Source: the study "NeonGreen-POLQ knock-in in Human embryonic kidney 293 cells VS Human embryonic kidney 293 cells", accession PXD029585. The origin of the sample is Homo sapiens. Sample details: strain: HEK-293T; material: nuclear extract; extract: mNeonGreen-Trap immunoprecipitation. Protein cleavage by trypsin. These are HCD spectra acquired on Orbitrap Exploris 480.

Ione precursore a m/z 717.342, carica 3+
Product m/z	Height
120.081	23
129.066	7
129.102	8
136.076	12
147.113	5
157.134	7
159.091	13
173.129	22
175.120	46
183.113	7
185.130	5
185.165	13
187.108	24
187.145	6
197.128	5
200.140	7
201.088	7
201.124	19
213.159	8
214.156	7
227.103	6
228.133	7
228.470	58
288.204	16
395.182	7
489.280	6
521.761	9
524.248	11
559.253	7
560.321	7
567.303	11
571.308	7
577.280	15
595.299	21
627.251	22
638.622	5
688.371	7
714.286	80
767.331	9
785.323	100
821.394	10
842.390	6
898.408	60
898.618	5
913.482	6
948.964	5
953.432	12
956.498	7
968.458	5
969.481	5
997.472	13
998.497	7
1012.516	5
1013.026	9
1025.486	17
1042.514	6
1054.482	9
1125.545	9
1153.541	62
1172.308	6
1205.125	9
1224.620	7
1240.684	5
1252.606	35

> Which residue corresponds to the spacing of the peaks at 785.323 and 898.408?
The gap amounts to 113.085; the matching residue is leucine or isoleucine (L/I) at residue mass 113.084.

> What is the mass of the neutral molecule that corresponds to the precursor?
M = (m/z − 1.00728) × 3 = 2149.004 Da.

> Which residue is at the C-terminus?
Arginine, written R.

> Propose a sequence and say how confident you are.
VTWAHPEFGQVLASCSFDR
Est. probability: 99%

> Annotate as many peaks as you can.
120.08 (imm. F); 157.13 (int. LA-CO); 159.09 (imm. W); 173.13 (a2); 175.12 (y1); 183.11 (b2-H2O); 185.13 (int. LA); 185.17 (int. VL-CO); 200.14 (int. QV-CO); 201.12 (b2); 213.16 (int. VL); 227.10 (int. PE); 228.13 (int. QV); 395.18 (int. WAH); 524.25 (y4); 559.25 (int. PEFGQ); 567.30 (a5); 577.28 (b10²⁺); 595.30 (b5); 627.25 (y5); 714.29 (y6); 785.32 (y7); 821.39 (b7); 898.41 (y8); 968.46 (b8); 997.47 (y9); 1025.49 (b9); 1125.55 (y10); 1153.54 (b10); 1224.62 (a11); 1252.61 (b11)

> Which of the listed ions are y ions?
y1, y4, y5, y6, y7, y8, y9 and y10.

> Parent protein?
Nucleoporin SEH1 (SEH1L, Q96EE3), residues 63 to 81.